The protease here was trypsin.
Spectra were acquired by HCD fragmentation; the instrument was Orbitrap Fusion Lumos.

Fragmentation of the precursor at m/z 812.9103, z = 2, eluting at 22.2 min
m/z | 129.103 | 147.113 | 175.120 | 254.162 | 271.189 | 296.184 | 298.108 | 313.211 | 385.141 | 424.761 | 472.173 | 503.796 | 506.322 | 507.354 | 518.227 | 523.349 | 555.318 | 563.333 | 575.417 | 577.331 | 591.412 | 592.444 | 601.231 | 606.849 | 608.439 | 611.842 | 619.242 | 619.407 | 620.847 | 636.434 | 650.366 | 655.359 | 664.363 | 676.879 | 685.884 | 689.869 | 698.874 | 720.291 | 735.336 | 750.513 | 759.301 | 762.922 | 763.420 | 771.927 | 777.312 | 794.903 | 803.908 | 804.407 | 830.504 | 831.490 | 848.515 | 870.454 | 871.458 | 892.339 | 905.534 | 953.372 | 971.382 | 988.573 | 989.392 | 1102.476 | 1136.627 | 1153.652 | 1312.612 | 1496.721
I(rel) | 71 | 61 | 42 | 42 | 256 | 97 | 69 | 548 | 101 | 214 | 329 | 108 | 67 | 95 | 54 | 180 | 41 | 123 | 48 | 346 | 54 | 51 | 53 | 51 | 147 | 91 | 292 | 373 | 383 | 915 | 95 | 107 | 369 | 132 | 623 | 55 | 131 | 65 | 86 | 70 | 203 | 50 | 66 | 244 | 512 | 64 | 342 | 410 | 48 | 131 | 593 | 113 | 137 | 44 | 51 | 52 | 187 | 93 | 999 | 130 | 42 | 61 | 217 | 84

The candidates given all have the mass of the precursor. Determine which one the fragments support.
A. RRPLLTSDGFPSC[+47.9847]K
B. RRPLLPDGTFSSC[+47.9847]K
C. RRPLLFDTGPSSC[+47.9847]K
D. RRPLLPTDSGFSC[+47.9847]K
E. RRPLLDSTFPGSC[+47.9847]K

Option B: RRPLLPDGTFSSC[+47.9847]K.

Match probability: 90%
Peak annotations: [(147.113, "y1"), (298.108, "y2"), (385.141, "y3"), (472.173, "y4"), (619.242, "y5"), (720.291, "y6"), (777.312, "y7"), (892.339, "y8"), (989.392, "y9"), (1102.476, "y10"), (1312.612, "y12"), (313.211, "b2"), (523.349, "b4"), (636.434, "b5"), (848.515, "b7"), (424.761, "b7^2"), (905.534, "b8"), (503.796, "b9^2"), (1153.652, "b10"), (577.331, "b10^2"), (620.847, "b11^2"), (664.363, "b12^2"), (129.103, "y1-H2O"), (601.231, "y5-H2O"), (759.301, "y7-H2O"), (971.382, "y9-H2O"), (296.184, "b2-NH3"), (506.322, "b4-NH3"), (619.407, "b5-NH3"), (830.504, "b7-H2O"), (831.490, "b7-NH3"), (988.573, "b9-H2O"), (1136.627, "b10-NH3"), (611.842, "b11-H2O^2"), (655.359, "b12-H2O^2"), (608.439, "a5"), (803.908, "precursor-H2O^2"), (804.407, "precursor-NH3^2"), (254.162, "internal-RP"), (518.227, "internal-PDGTF")]